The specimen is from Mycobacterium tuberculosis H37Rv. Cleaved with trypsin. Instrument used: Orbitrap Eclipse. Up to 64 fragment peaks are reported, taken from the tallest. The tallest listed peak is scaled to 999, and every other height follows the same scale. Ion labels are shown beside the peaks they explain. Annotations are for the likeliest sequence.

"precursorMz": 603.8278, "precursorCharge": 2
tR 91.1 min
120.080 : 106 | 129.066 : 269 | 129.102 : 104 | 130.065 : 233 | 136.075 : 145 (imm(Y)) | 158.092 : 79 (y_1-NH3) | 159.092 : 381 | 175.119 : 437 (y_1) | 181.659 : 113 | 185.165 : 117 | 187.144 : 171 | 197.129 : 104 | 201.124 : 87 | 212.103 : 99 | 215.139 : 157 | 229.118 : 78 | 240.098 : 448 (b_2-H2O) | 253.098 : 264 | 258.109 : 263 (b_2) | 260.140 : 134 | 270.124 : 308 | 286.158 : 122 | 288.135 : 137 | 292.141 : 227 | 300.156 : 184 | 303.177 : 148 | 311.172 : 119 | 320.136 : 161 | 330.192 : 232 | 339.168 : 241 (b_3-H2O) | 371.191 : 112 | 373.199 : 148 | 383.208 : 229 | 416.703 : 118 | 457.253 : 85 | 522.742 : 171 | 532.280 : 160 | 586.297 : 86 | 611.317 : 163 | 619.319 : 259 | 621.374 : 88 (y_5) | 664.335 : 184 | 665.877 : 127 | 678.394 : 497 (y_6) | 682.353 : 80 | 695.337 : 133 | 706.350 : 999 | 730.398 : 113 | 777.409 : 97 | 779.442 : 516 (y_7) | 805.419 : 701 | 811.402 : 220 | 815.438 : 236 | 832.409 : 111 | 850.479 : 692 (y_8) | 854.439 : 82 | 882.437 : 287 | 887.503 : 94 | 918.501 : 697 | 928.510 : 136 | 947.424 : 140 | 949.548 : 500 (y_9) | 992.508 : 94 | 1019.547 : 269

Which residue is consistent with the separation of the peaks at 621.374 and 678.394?
It works out to 57.020, which fits glycine (G) (residue mass 57.021).

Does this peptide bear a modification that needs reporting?
Negative.

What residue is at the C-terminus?
Arginine, i.e. R.

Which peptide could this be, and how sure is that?
* EQVATGGYLIR - secure, 99%
Further peaks fit a co-eluting peptide: WTLVSSTQQR (2+), giving 288.135 -> b_2, 303.177 -> y_2, 619.319 -> y_5, 706.350 -> y_6, 805.419 -> y_7, 918.501 -> y_8, 1019.547 -> y_9